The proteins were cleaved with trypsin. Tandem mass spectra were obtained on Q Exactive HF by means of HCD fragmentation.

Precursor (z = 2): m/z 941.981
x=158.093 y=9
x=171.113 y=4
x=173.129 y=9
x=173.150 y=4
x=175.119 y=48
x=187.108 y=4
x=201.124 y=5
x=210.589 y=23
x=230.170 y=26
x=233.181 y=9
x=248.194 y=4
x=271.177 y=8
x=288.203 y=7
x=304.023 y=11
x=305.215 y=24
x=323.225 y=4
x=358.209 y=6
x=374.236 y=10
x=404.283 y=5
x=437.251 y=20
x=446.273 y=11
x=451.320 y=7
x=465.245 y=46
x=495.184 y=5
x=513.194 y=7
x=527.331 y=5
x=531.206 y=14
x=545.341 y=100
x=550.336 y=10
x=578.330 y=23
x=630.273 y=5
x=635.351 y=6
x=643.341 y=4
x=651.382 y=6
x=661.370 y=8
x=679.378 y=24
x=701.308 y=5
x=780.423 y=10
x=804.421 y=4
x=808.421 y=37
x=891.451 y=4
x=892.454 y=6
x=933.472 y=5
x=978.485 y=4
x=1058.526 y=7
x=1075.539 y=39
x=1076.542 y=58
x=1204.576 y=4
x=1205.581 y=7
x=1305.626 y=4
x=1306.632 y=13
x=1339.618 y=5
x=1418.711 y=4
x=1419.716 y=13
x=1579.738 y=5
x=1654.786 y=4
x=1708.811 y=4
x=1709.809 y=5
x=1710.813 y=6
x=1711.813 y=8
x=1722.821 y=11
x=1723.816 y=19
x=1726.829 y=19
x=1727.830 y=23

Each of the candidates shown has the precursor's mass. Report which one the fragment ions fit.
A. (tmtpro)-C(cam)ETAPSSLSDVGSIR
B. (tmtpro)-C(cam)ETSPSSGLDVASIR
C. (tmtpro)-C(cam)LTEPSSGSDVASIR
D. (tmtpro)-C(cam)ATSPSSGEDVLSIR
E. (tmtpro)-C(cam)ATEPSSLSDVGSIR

C
Compare the matched b and y ions: 5 for A, 7 for B, 15 for C, 5 for D and 5 for E.

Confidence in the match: firm, 99%
Fragment assignments: 175.119 y1+; 288.203 y2+; 446.273 y4+; 545.341 y5+; 804.421 y8+; 891.451 y9+; 978.485 y10+; 1075.539 y11+; 1204.576 y12+; 1305.626 y13+; 1418.711 y14+; 465.245 b1+; 578.330 b2+; 679.378 b3+; 808.421 b4+; 158.093 y1-NH3+; 271.177 y2-NH3+; 358.209 y3-NH3+; 527.331 y5-H2O+; 643.341 y6-NH3+; 661.370 b3-H2O+; 1205.581 b9-H2O+; 437.251 a1+; 550.336 a2+; 651.382 a3+; 780.423 a4+; 933.472 parent-NH3++; 171.113 int. VA; 173.129 int. SI-CO; 201.124 int. SI; 531.206 int. PSSGSD; 305.215 whole tag